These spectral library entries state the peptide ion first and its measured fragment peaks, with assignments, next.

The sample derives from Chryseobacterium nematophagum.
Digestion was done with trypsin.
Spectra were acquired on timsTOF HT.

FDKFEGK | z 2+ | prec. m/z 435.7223
226.118 36
263.104 31 b2
311.133 26
315.164 30 y3-H2O
315.171 103
333.176 159 y3
362.191 42 y6 2+
373.191 77 b3-H2O
387.202 47
387.274 40
391.198 48 b3
405.197 28
405.210 133
426.762 29
427.219 31
444.223 45
447.252 32
462.233 71 y4-H2O
479.514 28
480.245 482 y4
481.237 56
484.221 31
492.264 27
498.307 47
510.276 35 a4
520.236 81
520.247 74
520.258 55 b4-H2O
529.207 32
538.273 66 b4
539.261 43
559.253 73
570.330 28
573.326 58
577.258 45
577.261 34
590.326 38 y5-H2O
590.337 41
594.281 45
595.273 81
600.276 28
605.256 28
608.341 401 y5
627.310 32
627.326 27
628.272 32
644.357 26
667.309 86 b5
705.357 72 y6-H2O
705.363 98
706.329 70 b6-H2O
707.344 84
715.392 64
723.329 65
723.370 999 y6
733.347 46
733.360 36
774.387 44
774.430 27
833.408 37
854.526 26
869.471 90
869.528 38
872.493 57
Confidence in the match: firm, 98%